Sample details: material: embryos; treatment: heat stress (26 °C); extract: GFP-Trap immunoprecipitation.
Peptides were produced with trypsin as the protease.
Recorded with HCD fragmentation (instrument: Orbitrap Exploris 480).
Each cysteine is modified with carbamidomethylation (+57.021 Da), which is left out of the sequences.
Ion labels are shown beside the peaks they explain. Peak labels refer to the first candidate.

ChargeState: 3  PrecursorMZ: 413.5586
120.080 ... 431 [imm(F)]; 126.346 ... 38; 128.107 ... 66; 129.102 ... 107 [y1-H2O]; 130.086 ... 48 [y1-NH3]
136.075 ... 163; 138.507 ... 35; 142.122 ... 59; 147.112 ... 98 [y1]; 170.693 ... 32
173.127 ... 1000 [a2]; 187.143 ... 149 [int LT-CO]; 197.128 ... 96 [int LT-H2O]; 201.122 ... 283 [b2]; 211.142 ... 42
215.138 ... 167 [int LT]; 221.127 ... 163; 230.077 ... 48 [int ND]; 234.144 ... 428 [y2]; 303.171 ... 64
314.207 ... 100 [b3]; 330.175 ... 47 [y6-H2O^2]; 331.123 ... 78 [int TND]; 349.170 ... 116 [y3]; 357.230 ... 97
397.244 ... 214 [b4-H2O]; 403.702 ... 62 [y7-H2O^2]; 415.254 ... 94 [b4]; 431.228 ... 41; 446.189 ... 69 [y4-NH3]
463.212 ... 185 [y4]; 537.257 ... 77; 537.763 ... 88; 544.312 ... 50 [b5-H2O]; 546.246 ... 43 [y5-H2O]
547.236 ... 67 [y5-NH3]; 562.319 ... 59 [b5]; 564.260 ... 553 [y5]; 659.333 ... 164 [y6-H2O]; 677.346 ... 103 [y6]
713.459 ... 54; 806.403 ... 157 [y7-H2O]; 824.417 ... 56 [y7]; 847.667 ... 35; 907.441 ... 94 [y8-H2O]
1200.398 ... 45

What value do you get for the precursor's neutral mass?
1237.654 Da, obtained as 3 × (m/z − 1.00728).

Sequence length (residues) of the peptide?
A total of 11 residues.

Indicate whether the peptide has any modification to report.
Negative.

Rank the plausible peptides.
SLLTFLTNDSK, very strong

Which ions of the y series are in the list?
y1, y2, y3, y4, y5, y6 and y7.

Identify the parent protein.
Vitellogenin-3 (vit-3, Q9N4J2), residues 805 to 815; the same sequence is also encoded elsewhere (other genes: 2).

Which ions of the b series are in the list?
b2, b3, b4 and b5.